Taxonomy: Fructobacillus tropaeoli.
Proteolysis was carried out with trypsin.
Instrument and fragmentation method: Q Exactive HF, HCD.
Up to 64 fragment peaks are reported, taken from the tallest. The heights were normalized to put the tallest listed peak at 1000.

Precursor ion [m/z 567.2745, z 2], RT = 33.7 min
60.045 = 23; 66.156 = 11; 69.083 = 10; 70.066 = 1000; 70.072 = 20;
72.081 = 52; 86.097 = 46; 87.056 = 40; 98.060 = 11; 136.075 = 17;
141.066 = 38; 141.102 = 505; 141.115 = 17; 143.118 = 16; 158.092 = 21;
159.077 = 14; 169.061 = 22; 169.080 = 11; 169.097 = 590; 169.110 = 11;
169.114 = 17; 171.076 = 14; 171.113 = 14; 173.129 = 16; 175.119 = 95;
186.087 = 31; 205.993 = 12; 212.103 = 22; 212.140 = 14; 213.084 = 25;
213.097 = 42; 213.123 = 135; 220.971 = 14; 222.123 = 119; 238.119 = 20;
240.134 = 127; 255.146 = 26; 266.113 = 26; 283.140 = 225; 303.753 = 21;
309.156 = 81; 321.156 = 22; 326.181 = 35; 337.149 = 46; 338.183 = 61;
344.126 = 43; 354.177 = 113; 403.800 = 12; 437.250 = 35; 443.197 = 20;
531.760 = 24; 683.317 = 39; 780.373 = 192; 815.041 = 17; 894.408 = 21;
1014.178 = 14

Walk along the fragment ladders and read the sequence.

The neutral mass is 1132.534 Da for the 2+ precursor at m/z 567.2745.

y ladder, starting at 19.018 for water plus a proton, read from the C-terminus:
y1 175.119: +156.101 = R
y2 338.183: +163.064 = Y
y3 437.250: +99.067 = V
y5 683.317: +246.067 = a gap, perhaps D + M
y6 780.373: +97.056 = P
y7 894.408: +114.035 = N
Taking the last y ion from MH+ leaves 239.13 = a stretch that the mass alone does not identify

Start at 1.007 (a proton) and follow the b series from the N-terminus:
b2 169.097: +168.090 = a gap, perhaps A + P
b3 240.134: +71.037 = A
b4 354.177: +114.043 = N

The steps fix [168.090]ANP[246.067]VYR, where a mass stands for residues that they leave open.

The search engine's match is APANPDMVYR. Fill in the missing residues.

168.090: AP, 168.090 by calculation
246.067: DM, 246.067 by calculation
Peptide mass: 1132.534 Da (calculated).

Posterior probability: 0.99
Fragment ions:
70.066,imm(P)
72.081,imm(V)
87.056,imm(N)
136.075,imm(Y)
141.102,a2
158.092,y1-NH3
169.097,b2
175.119,y1
186.087,AN internal
212.103,NP internal
212.140,a3
222.123,b3-H2O
240.134,b3
283.140,PAN internal
321.156,y2-NH3
326.181,a4
337.149,b4-NH3
338.183,y2
344.126,PDM internal
354.177,b4
437.250,y3
443.197,PDMV internal
531.760,y9++
683.317,y5
780.373,y6
894.408,y7